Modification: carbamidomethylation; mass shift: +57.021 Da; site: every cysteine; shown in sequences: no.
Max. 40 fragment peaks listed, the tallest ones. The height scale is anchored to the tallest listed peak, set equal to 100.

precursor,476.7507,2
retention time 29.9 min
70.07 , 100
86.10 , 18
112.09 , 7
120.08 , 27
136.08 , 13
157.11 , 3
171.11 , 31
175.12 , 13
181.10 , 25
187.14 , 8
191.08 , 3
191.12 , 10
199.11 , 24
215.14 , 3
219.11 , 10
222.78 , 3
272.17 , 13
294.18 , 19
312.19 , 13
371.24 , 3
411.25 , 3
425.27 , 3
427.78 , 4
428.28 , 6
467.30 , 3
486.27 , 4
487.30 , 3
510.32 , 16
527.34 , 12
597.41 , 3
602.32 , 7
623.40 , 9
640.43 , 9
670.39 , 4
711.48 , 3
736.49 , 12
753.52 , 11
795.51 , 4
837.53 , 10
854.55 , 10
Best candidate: FAAILM(+15.99)DR - 90%
Precursor error: +2.2 ppm; Matched intensity: 20%; Cleavages seen: 2 of 7; Taxon: Sordaria macrospora; Residues the ladder does not order: F1-A2, A3-D7
Fragment assignments:
m/z 86.10: immonium L/I
m/z 112.09: immonium R-NH3
m/z 120.08: immonium F
m/z 157.11: y1-H2O
m/z 175.12: y1
m/z 191.12: a2
m/z 219.11: b2
m/z 486.27: y4-CH4SO
m/z 670.39: y6-CH4SO

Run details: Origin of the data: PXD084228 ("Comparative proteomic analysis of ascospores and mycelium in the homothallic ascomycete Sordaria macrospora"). The sample was obtained from Sordaria macrospora. The study compares the proteomes of wild-type Sordaria macrospora sexual spores (ascospores) and vegetative mycelium to understand spore stress resistance. Three biological replicates per stage were analysed by label-free quantitative LC-MS after gel fractionation of each sample. Experimental condition: genotype: wild type; medium: SWG medium. For digestion, trypsin was used. The mass spectrometer used was Q Exactive HF, with HCD as the fragmentation method.